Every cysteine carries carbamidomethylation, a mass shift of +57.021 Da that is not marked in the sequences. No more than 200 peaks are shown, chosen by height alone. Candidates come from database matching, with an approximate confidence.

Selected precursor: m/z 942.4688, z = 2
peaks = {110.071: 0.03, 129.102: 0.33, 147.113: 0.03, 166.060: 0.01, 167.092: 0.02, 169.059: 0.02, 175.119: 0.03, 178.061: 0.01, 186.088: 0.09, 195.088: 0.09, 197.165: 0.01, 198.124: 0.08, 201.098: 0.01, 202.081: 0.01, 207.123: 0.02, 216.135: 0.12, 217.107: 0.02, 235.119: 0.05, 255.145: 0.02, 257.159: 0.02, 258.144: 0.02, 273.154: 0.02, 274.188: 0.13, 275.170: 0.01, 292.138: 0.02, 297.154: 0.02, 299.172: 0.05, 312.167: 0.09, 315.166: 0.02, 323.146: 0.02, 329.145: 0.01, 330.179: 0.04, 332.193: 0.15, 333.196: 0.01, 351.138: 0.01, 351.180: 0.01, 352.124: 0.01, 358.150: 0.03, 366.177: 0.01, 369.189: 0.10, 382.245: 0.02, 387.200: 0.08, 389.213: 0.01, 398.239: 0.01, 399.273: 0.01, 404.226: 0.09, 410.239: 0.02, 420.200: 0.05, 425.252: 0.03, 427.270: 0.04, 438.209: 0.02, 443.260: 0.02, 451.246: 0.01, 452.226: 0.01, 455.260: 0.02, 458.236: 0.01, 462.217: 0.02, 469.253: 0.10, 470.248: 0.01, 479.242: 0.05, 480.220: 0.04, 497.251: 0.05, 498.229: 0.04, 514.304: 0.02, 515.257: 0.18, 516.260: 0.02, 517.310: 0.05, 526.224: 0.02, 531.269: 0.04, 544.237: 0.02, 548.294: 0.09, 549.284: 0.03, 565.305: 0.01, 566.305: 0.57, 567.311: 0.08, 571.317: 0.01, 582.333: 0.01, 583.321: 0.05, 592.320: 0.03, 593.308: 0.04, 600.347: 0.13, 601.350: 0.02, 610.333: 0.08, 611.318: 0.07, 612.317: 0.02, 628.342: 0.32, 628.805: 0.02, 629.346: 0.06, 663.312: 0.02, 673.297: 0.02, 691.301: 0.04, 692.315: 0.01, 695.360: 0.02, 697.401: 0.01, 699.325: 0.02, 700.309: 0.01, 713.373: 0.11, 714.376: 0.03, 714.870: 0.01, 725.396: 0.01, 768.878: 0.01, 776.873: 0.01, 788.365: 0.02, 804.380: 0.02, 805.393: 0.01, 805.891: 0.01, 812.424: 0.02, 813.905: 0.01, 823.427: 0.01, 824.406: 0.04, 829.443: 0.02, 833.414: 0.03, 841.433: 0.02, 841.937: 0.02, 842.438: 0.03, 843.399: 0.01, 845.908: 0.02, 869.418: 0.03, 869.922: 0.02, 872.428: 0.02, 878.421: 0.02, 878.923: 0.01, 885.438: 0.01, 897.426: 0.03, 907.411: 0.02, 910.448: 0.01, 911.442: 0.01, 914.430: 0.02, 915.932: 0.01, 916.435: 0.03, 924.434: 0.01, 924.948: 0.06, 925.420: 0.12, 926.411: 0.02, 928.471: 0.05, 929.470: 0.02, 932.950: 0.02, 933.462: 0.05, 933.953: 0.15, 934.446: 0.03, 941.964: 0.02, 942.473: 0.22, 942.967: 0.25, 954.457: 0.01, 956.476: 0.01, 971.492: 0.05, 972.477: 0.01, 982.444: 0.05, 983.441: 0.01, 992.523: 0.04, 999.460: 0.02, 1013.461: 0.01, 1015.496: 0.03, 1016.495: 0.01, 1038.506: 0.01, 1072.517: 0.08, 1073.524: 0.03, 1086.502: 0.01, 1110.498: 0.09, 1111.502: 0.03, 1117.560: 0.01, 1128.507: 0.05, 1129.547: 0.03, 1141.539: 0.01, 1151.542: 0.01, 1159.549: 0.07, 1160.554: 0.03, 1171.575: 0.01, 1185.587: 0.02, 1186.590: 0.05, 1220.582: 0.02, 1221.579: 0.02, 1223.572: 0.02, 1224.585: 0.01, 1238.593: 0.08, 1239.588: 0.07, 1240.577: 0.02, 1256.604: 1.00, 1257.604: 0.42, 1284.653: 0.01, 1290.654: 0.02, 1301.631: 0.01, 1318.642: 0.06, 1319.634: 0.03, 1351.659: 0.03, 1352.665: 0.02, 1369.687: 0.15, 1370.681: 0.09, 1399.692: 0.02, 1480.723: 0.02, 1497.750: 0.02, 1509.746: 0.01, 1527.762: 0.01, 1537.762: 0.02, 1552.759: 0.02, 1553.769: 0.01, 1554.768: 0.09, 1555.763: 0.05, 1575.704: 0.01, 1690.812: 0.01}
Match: GGSKGQLPSGSSQFPHGQK (confident)
PTMs: none; Precursor error: -2.9 ppm; Intensity explained: 71%; Bond coverage: 16 of 18; Neutral mass: 1882.923 Da; Order not shown by the fragments: G1-S3
Peak identities:
110.071  imm(H)
129.102  y1-18
147.113  y1
186.088  int. GQ
198.124  int. SK-18
202.081  b3
207.123  int. PH-28
216.135  int. SK
235.119  int. PH
255.145  int. GSK-18
257.159  y2-18
258.144  y2-17
273.154  int. GSK
275.170  y2
299.172  int. GQL
312.167  b4-18
315.166  y3-17
323.146  int. HGQ
329.145  int. PSGS
330.179  b4
332.193  y3
333.196  y3 13C
369.189  b5-18
387.200  b5
420.200  int. PHGQ
427.270  int. KGQL
452.226  y4-17
469.253  y4
497.251  b6-18
498.229  b6-17
515.257  b6
516.260  b6 13C
544.237  int. PSGSSQ
549.284  y5-17
566.305  y5
567.311  y5 13C
600.347  a7
601.350  a7 13C
610.333  b7-18
611.318  b7-17
612.317  b7-17 13C
628.342  b7
628.805  y12^2
629.346  b7 13C
697.401  a8
713.373  y6
714.376  y6 13C
725.396  b8
768.878  y15-18^2
776.873  b16^2
805.393  b17^2
805.891  b17^2 13C
812.424  b9
824.406  y7-17
833.414  y16-17^2
841.433  y7
869.418  b18^2
869.922  b18^2 13C
910.448  y8-18
928.471  y8
929.470  y8 13C
933.462  precursor-18^2
933.953  precursor-17^2
942.473  precursor^2
942.967  precursor^2 13C
956.476  b11
1015.496  y9
1016.495  y9 13C
1072.517  y10
1073.524  y10 13C
1141.539  y11-18
1159.549  y11
1160.554  y11 13C
1171.575  b13
1238.593  y12-18
1239.588  y12-18 13C
1256.604  y12
1257.604  y12 13C
1290.654  a14
1318.642  b14
1319.634  b14 13C
1369.687  y13
1370.681  y13 13C
1480.723  y14-17
1497.750  y14
1552.759  b16
1553.769  b16 13C
1554.768  y15
1555.763  y15 13C
Further peaks fit a co-eluting peptide: GHYQNVVDVREEHSSK, 2+, precursor 942.45. Ions: b2 195.088, b3 358.150, y4 458.236, b6 699.325, y7 872.428, y8 971.492, y10 1185.587, y11 1284.653

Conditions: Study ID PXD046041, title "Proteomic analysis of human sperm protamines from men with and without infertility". Material from Homo sapiens was analysed. Sample details: material: sperm; extract: acid-extracted protamines, gel bands of protamine 1 and 2. The digestion used trypsin. Tandem mass spectra were obtained on Orbitrap Fusion Lumos.